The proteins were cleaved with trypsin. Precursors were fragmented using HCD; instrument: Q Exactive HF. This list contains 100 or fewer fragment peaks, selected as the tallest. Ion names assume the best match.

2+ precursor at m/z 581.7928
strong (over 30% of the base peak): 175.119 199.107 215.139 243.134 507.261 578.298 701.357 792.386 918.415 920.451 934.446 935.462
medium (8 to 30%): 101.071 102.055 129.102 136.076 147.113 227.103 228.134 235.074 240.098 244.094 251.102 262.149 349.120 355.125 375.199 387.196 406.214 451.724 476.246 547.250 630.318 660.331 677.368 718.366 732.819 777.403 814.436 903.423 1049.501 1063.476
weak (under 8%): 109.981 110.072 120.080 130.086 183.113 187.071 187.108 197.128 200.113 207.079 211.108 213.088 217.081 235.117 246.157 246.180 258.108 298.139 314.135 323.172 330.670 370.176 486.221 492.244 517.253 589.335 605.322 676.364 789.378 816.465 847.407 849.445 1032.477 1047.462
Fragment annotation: 101.071 Q immonium; 102.055 E immonium; 129.102 y1-H2O; 130.086 y1-NH3; 147.113 y1; 215.139 a2; 243.134 b2; 246.180 y2; 330.670 y6-NH3++; 406.214 y3; 451.724 y8-H2O++; 486.221 b4; 507.261 y4; 578.298 y5; 660.331 y6-NH3; 677.368 y6; 792.386 y7; 903.423 y8-NH3; 920.451 y8; 1032.477 y9-NH3; 1049.501 y9
Interpretation: LEQDVATC(cam)VK
Match probability: 0.99
Mods: carbamidomethylation on C8; Theoretical neutral mass: 1161.5700 Da; Bonds covered: 9 of 9; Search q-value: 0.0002
Likely co-fragmented peptide: M(ox)SNLASGVPDR (2+), giving 175.119 y1; 235.074 b2; 349.120 b3; 387.196 y3; 630.318 y6; 701.357 y7